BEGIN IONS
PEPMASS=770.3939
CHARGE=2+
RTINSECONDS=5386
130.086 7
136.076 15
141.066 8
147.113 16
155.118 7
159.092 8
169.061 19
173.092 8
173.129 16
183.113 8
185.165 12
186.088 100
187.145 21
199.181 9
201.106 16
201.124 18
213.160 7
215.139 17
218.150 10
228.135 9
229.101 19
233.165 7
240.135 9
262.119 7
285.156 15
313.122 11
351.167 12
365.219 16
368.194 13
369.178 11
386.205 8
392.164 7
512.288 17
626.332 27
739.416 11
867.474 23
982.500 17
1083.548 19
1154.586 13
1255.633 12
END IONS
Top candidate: ANVTATDGAINFFAK
Confidence in the match: 99%
PTMs: none
Formula: C69H106N18O22
Calculated monoisotopic mass: 1538.7729 Da
Precursor error: +0.2 ppm
Share of listed intensity explained: 65%
Cleavages seen: 12 of 14
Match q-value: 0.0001
Taxon: Fusobacterium nucleatum
Precursor neutral mass: 1538.773 Da
Order not fixed by the main ion series: A1-N2, G8-A9
Assigned peaks:
* 186.088 = b2+
* 626.332 = y5+
* 867.474 = y8+
* 1083.548 = y10+
* 169.061 = b2-NH3+
* 201.124 = y2-NH3+
* 982.500 = y9+
* 512.288 = y4+
* 365.219 = y3+
* 147.113 = y1+
* 285.156 = b3+
* 368.194 = b4-H2O+
* 1154.586 = y11+
* 1255.633 = y12+
* 739.416 = y6+
* 369.178 = b4-NH3+
* 218.150 = y2+
* 228.135 = IN internal
* 173.092 = TA internal
* 386.205 = b4+
* 262.119 = NF internal
* 130.086 = y1-NH3+

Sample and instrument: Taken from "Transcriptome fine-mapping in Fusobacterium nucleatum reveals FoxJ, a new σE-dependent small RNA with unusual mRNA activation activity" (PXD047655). The sample originates from Fusobacterium nucleatum subsp. nucleatum ATCC 23726. Sample details: strain: ATCC 23726; material: cells; genome: NZ_CP028109.1. enzyme=trypsin. Mass spectrometer: Orbitrap Fusion. Fragmentation method: HCD.